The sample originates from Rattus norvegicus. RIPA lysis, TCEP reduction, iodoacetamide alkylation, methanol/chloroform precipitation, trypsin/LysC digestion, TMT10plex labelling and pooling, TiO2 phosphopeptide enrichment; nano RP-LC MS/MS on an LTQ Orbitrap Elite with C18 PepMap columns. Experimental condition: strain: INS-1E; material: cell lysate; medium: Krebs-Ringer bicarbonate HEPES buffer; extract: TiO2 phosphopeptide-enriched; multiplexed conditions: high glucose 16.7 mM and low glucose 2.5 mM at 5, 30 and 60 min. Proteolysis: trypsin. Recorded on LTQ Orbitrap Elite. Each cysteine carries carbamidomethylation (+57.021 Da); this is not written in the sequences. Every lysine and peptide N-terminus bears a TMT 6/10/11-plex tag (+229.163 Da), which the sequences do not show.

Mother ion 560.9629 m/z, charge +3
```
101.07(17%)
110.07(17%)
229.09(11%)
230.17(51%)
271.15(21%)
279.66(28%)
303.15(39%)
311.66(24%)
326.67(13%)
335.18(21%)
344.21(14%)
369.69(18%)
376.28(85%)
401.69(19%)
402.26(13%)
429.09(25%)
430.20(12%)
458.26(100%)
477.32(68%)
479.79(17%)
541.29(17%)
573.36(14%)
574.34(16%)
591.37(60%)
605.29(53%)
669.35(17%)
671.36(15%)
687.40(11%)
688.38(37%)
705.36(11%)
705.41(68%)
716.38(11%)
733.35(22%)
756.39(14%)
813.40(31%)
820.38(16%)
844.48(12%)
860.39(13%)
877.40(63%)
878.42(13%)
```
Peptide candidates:
- NNM[Oxidation]QSGVNNTK | firm
PTMs: oxidation on M3
Chemical formula: C62[13C]8H119N19[15N]2O24S
Theoretical neutral mass: 1679.8667 Da
Matched intensity: 71%
Protein: NADH dehydrogenase [ubiquinone] iron-sulfur protein 4, mitochondrial (Ndufs4, Q5XIF3)
Residues: 85-95
Species: Rattus norvegicus
Observed mass: 1679.867 Da
Order taken from the database: none
Fragment annotation:
```
101.07(17%) imm(Q)
110.07(17%) unknown
229.09(11%) int NN
230.17(51%) whole tag
271.15(21%) unknown
279.66(28%) unknown
303.15(39%) unknown
311.66(24%) unknown
326.67(13%) unknown
335.18(21%) unknown
344.21(14%) b1+
369.69(18%) unknown
376.28(85%) y1+
401.69(19%) unknown
402.26(13%) unknown
429.09(25%) unknown
430.20(12%) unknown
458.26(100%) b2+
477.32(68%) y2+
479.79(17%) unknown
541.29(17%) b3-CH4SO+
573.36(14%) y3-H2O+
574.34(16%) y3-NH3+
591.37(60%) y3+
605.29(53%) b3+
669.35(17%) b4-CH4SO+
671.36(15%) unknown
687.40(11%) y4-H2O+
688.38(37%) y4-NH3+
705.36(11%) a4+
705.41(68%) y4+
716.38(11%) unknown
733.35(22%) b4+
756.39(14%) unknown
813.40(31%) b6-CH4SO+
820.38(16%) b5+
844.48(12%) unknown
860.39(13%) b6-NH3+
877.40(63%) b6+
878.42(13%) unknown
```